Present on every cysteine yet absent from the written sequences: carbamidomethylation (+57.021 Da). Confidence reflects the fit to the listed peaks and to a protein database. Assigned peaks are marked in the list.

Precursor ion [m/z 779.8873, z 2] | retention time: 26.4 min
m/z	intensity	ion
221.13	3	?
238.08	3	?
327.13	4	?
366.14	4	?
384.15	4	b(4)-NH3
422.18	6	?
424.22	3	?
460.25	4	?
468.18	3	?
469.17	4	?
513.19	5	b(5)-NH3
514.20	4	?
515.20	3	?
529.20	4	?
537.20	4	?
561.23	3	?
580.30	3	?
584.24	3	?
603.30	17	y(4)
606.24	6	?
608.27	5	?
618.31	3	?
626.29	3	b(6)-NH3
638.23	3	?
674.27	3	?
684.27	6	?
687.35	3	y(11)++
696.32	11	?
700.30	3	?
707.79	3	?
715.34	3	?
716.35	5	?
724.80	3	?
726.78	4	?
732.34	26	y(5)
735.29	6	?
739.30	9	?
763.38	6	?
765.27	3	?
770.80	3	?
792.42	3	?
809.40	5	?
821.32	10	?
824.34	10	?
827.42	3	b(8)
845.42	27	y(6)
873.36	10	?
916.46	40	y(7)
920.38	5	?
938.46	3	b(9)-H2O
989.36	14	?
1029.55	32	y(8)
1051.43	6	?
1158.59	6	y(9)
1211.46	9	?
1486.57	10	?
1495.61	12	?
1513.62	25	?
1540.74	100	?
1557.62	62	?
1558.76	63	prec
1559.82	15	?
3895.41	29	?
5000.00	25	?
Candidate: QGNTELALEYHQR
Match confidence: 0.99
PTMs: none
Error: +4.2 ppm
Share of listed intensity explained: 32%
Backbone bonds with an ion: 7 of 12
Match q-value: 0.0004
Order not fixed by the main ion series: Q1-G2, N3-T4, Y10-R13
Looks chimeric with: ASSTCMVHFDDCK (2+, m/z 779.31): 537.20 = y(4), 638.23 = b(6), 684.27 = y(5), 821.32 = y(6), 1051.43 = y(8), 1486.57 = y(12)

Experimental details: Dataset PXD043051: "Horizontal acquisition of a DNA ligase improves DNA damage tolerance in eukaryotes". This one is from Adineta vaga. Recorded for this sample: material: whole animal soluble protein extract. The digestion used trypsin. The data come from timsTOF Pro.